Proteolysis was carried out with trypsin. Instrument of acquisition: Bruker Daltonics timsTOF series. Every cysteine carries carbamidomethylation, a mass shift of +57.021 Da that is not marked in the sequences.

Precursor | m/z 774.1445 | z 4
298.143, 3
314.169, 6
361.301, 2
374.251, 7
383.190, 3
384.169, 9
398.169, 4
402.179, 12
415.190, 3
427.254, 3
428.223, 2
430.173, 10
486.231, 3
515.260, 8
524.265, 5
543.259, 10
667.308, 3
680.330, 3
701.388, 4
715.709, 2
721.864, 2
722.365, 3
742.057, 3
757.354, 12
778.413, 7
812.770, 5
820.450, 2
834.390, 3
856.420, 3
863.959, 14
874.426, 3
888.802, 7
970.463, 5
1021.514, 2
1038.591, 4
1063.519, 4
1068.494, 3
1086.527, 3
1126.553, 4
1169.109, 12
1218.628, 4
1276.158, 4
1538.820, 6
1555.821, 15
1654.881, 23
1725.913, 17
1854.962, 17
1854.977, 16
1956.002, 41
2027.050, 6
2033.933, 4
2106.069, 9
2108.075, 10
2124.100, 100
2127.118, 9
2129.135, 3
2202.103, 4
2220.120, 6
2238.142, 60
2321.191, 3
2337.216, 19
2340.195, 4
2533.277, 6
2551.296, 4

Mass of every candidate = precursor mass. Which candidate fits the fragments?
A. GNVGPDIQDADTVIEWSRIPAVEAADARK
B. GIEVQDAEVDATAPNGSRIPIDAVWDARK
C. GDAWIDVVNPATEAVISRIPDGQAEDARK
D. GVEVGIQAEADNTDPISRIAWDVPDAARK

C

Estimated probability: 99%
Peak labels:
- 314.169: internal DVV
- 374.251: y3
- 383.190: internal IPDG
- 398.169: internal PDGQ
- 402.179: a4
- 427.254: internal IDVV
- 430.173: b4
- 486.231: y9-H2O++
- 515.260: a5
- 543.259: b5
- 721.864: y13++
- 722.365: y13++ isotope
- 757.354: b7
- 778.413: y14++
- 812.770: y23+++
- 856.420: b8
- 874.426: y8
- 888.802: y25+++
- 970.463: b9
- 1068.494: y10-H2O
- 1086.527: y10
- 1169.109: y22++
- 1218.628: y23++
- 1276.158: y24++
- 1555.821: y14
- 1654.881: y15
- 1725.913: y16
- 1854.962: y17
- 1956.002: y18
- 2027.050: y19
- 2106.069: y20-H2O
- 2124.100: y20
- 2202.103: b21-H2O
- 2220.120: b21
- 2238.142: y21
- 2337.216: y22
- 2533.277: y24-H2O
- 2551.296: y24